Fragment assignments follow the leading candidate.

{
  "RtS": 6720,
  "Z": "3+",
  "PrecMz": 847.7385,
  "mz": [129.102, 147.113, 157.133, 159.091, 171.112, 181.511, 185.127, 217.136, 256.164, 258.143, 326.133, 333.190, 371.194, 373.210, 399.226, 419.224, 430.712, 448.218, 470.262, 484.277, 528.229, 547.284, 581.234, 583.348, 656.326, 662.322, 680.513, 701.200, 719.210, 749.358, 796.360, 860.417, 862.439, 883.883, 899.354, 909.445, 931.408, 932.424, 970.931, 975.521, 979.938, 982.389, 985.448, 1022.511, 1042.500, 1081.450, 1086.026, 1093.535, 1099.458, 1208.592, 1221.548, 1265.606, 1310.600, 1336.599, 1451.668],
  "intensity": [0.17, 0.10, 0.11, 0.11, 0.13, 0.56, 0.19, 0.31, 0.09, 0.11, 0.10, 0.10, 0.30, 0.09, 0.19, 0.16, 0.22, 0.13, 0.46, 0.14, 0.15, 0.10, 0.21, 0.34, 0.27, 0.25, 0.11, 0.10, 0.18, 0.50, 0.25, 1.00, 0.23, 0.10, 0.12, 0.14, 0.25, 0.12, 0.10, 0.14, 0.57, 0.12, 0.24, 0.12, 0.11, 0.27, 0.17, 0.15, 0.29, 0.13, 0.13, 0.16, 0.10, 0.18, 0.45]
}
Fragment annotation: {"860.417": "y7", "979.938": "y17++", "470.262": "b5", "583.348": "b6", "656.326": "int. PTDVDK", "662.322": "y5", "931.408": "y16++", "430.712": "y7++", "399.226": "b4", "185.127": "b2", "528.229": "int. PTDVD", "448.218": "y3", "159.091": "imm(W)", "1042.500": "y9-H2O", "157.133": "a2", "547.284": "y4", "333.190": "y2", "970.931": "y17-H2O++"}
Proposed peptide: AIVDALPPPC[+57.0215]ESAC[+57.0215]TVPTDVDKW
Certainty: 90%
Modifications: carbamidomethylation on C10 and carbamidomethylation on C14; Molecular formula: C111H173N27O37S2; Theoretical neutral mass: 2540.1927 Da; Precursor error: +0.4 ppm; Bond coverage: 10 of 22; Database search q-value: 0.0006; Observed mass: 2540.194 Da; Peptide ends: one end was not made by the enzyme

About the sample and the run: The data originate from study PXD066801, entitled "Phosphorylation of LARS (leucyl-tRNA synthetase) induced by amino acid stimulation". Organism: Homo sapiens. Sample conditions: strain: HEK293T; material: cells; genotype: overexpression of FLAG-tagged LARS; extract: anti-FLAG affinity purification, in-gel digest of LARS band. Proteins were proteolysed with trypsin. The mass spectrometer used for acquisition was Orbitrap Eclipse.